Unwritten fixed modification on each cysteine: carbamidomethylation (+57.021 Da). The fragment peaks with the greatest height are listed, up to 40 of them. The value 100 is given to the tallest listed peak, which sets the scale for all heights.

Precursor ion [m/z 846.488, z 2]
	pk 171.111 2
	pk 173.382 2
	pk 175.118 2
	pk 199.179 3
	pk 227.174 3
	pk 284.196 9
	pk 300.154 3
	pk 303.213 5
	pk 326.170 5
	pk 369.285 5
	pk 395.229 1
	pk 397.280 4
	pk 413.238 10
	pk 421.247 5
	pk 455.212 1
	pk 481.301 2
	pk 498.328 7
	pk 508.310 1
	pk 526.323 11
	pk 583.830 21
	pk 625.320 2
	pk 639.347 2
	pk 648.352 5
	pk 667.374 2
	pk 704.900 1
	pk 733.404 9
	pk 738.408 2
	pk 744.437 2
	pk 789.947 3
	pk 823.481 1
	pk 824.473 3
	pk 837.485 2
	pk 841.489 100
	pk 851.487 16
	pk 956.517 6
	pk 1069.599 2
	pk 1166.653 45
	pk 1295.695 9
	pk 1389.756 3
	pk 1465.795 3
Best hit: LLGLEPIDPPKSEKR
How sure: 99%
Modified residues: none | Molecular formula: C76H130N20O23 | Calculated mass: 1690.9618 Da | Intensity explained: 96% | Source protein: Cytochrome c oxidase subunit 1 (ctaD2, A0A0D8FS82) | Organism: Ferrimicrobium acidiphilum | Observed mass: 1690.961 Da | Order taken from the database: P10-E13
Peak identities:
	pk 171.111 2 "int(LG)"
	pk 173.382 2 "unassigned"
	pk 175.118 2 "y1"
	pk 199.179 3 "a2"
	pk 227.174 3 "b2"
	pk 284.196 9 "b3"
	pk 300.154 3 "int(GLE)"
	pk 303.213 5 "y2"
	pk 326.170 5 "int(PID)"
	pk 369.285 5 "a4"
	pk 395.229 1 "unassigned"
	pk 397.280 4 "b4"
	pk 413.238 10 "int(LGLE)"
	pk 421.247 5 "y7^2"
	pk 455.212 1 "int(EPID)"
	pk 481.301 2 "unassigned"
	pk 498.328 7 "a5"
	pk 508.310 1 "b5-18"
	pk 526.323 11 "b5"
	pk 583.830 21 "y10^2"
	pk 625.320 2 "unassigned"
	pk 639.347 2 "y11-18^2"
	pk 648.352 5 "y11^2"
	pk 667.374 2 "int(PPKSEK)"
	pk 704.900 1 "y12^2"
	pk 733.404 9 "y13^2"
	pk 738.408 2 "unassigned"
	pk 744.437 2 "y6"
	pk 789.947 3 "y14^2"
	pk 823.481 1 "y7-18"
	pk 824.473 3 "unassigned"
	pk 837.485 2 "precursor-18^2"
	pk 841.489 100 "y7"
	pk 851.487 16 "b8"
	pk 956.517 6 "y8"
	pk 1069.599 2 "y9"
	pk 1166.653 45 "y10"
	pk 1295.695 9 "y11"
	pk 1389.756 3 "b13"
	pk 1465.795 3 "y13"

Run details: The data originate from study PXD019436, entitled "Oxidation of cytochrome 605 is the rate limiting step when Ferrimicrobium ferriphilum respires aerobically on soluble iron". The sample originates from Ferrimicrobium acidiphilum DSM 19497. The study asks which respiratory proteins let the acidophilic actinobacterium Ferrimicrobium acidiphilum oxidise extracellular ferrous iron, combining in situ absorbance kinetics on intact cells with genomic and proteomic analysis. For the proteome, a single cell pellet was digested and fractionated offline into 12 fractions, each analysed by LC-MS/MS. The digest was prepared with trypsin. Instrument and fragmentation method: Orbitrap Fusion, HCD.